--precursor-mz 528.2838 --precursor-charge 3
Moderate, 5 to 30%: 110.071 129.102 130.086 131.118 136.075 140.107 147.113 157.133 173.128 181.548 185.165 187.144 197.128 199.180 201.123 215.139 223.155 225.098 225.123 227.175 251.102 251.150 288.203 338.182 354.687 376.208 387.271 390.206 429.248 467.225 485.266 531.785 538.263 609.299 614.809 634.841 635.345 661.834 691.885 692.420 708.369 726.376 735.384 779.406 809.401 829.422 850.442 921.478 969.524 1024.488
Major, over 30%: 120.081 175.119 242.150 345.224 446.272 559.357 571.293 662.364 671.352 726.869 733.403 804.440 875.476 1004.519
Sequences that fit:
1. LQISHEAAACITGLR 99%
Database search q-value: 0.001
Order taken from the database: none
Annotation:
110.07	imm H
173.13	internal IS-CO
175.12	y1+
187.14	internal IT-CO
197.13	internal IT-H2O
201.12	internal IS
215.14	internal IT
225.10	internal SH
225.12	b2-NH3+
242.15	b2+
288.20	y2+
338.18	internal ISH
345.22	y3+
354.69	b6++
390.21	b7++
429.25	y4-NH3+
446.27	y4+
467.23	internal ISHE
559.36	y5+
571.29	y11++
614.81	y12++
662.36	y6+
671.35	y13++
708.37	b6+
726.38	y14-H2O++
726.87	y14-NH3++
733.40	y7+
735.38	y14++
779.41	b7+
804.44	y8+
850.44	b8+
875.48	y9+
921.48	b9+
1004.52	y10+
1024.49	b10+

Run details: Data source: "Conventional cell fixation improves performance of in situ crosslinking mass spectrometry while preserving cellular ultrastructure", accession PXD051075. Species in the dataset: Escherichia coli and Homo sapiens. The sample was digested using trypsin. Measured on Orbitrap Eclipse (HCD).